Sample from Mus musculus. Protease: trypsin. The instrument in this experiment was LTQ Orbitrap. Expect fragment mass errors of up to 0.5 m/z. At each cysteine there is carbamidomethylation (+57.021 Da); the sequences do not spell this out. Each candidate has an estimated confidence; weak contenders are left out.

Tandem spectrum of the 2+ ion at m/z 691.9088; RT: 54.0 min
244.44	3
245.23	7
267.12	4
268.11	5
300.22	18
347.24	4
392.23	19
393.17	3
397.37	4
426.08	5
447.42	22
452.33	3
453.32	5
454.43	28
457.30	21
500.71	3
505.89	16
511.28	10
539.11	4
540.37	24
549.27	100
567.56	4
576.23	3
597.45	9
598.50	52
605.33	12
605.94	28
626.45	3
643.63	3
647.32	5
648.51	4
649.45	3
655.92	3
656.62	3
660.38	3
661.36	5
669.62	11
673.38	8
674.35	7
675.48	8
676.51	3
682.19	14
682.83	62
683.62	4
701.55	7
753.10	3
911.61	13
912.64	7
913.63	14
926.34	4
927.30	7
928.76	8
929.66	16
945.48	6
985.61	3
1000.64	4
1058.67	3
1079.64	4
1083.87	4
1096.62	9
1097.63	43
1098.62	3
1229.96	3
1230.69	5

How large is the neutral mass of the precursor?
Using (m/z − 1.00728) × 2, the mass is 1381.803 Da.

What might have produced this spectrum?
ATLPSPDK[+6.0201]LPGFK[+6.0201]
Conf.: almost certain, 99%
Other contenders: none

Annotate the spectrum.
b3-H2O (268.11) | y2 (300.22) | b5-H2O (452.33) | y4 (454.43) | y8 2+ (457.30) | y10-H2O 2+ (540.37) | y11 2+ (605.94) | y12 2+ (656.62) | p-H2O 2+ (682.83) | y6 (701.55) | b9-H2O (911.61) | y8 (913.63) | b9 (929.66) | y9 (1000.64) | y10-H2O (1079.64) | b11 (1083.87) | y10 (1097.63) | y10 M+1 (1098.62) | b12 (1230.69)

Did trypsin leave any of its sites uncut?
None.

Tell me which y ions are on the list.
y2, y4, y6, y8, y9, y10, y11 and y12.

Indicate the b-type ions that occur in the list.
b9, b11 and b12.

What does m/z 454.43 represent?
Assignment for m/z 454.43: y4, i.e. the last 4 residues (PGFK), charge 1+.